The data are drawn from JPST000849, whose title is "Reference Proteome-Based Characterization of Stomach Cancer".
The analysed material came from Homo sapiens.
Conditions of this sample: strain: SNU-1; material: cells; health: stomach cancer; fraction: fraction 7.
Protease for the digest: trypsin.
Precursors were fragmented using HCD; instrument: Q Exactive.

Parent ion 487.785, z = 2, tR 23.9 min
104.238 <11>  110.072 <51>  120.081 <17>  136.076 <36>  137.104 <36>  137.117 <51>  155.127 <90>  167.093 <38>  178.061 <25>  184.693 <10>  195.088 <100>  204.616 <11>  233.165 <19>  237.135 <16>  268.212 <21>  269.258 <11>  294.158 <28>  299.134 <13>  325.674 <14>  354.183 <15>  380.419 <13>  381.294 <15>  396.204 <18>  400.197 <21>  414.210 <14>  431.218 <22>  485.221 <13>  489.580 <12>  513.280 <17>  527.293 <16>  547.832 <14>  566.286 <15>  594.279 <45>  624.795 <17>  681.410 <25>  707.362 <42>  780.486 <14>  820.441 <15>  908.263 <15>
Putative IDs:
1. GHVHYLIK[Label:13C(6)15N(2)] | 99%
Formula: C40[13C]6H71N11[15N]2O10; Bonds covered: 6 of 7; Protein: Chromodomain-helicase-DNA-binding protein 4 (CHD4, Q14839); Protein positions: 636-643; Observed mass: 973.555 Da; Stretches of unproven order: G1-H2
Explained peaks: b2 195.088, y1 155.127, y1-H2O 137.117, imm(H) 110.072, b5 594.279, b6 707.362, a2 167.093, imm(Y) 136.076, b3 294.158, y5 681.410, b4 431.218, internal VHY 400.197, y2 268.212, internal VHYL 513.280, internal HV 237.135, b6++ 354.183, b7 820.441, y3 381.294, a5 566.286, y6 780.486